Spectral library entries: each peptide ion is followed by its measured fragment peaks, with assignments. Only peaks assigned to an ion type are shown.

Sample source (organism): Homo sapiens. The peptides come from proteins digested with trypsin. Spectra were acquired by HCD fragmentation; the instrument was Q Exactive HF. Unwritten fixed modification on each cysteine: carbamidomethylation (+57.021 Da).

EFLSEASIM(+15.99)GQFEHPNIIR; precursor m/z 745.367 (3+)
  120.080 47 "immonium F"
  175.119 32 "y1"
  249.122 100 "a2"
  259.107 19 "b2-H2O"
  277.117 58 "b2"
  288.118 18 "SEA internal"
  372.192 16 "b3-H2O"
  612.383 83 "y5"
  647.335 24 "y11-CH4SO^2+"
  679.337 20 "y11^2+"
  735.876 18 "y12^2+"
  736.378 18 "y12^2+ 13C"
  749.440 37 "y6"
  779.395 15 "y13^2+"
  814.910 14 "y14^2+"
  878.474 14 "y7"
  890.948 17 "y16-CH4SO^2+"
  922.950 21 "y16^2+"
  1025.550 29 "y8"
  1210.626 34 "y10"
  1357.673 15 "y11"
Match confidence: 99%

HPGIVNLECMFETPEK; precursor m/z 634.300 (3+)
  120.081 100 "immonium F"
  129.102 31 "y1-H2O"
  130.086 15 "y1-NH3"
  133.043 40 "immonium C(cam)"
  147.113 33 "y1"
  235.118 26 "b2"
  274.129 13 "b3-H2O"
  309.670 14 "b6^2+"
  373.207 76 "y3"
  474.255 32 "y4"
  618.337 58 "b6"
  731.419 34 "b7"
  750.366 39 "y6"
  860.458 26 "b8"
  881.415 24 "y7"
  1041.440 22 "y8"
  1170.468 14 "y9"
Match confidence: 99%

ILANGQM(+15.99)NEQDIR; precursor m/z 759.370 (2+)
  175.118 57 "y1"
  199.180 100 "a2"
  227.174 58 "b2"
  288.202 89 "y2"
  298.213 14 "b3"
  403.230 18 "y3"
  531.290 11 "y4"
  774.376 34 "y6"
  857.414 28 "y7-CH4SO"
  921.416 28 "y7"
  1042.490 16 "y9-CH4SO"
  1106.496 28 "y9"
  1156.536 20 "y10-CH4SO"
  1227.579 31 "y11-CH4SO"
  1291.573 27 "y11"
Match confidence: 99%

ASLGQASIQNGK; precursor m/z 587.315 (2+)
  129.102 34 "y1-H2O"
  130.086 15 "y1-NH3"
  131.082 22 "a2"
  147.113 22 "y1"
  204.134 33 "y2"
  254.149 60 "b3-H2O"
  318.176 33 "y3"
  428.222 21 "y4-H2O"
  429.210 35 "y4-NH3"
  446.237 33 "y4"
  559.320 26 "y5"
  646.351 100 "y6"
  717.387 87 "y7"
  828.425 22 "y8-NH3"
  845.444 19 "y8"
  885.436 26 "y9-NH3"
  902.466 94 "y9"
Match confidence: 99%

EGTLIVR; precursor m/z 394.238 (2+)
  158.092 13 "y1-NH3"
  159.076 8 "a2"
  169.061 19 "b2-H2O"
  175.118 66 "y1"
  270.108 11 "b3-H2O"
  274.186 75 "y2"
  370.243 9 "y3-NH3"
  383.192 8 "b4-H2O"
  387.270 100 "y3"
  500.354 32 "y4"
  658.423 13 "y6"
Match confidence: 99%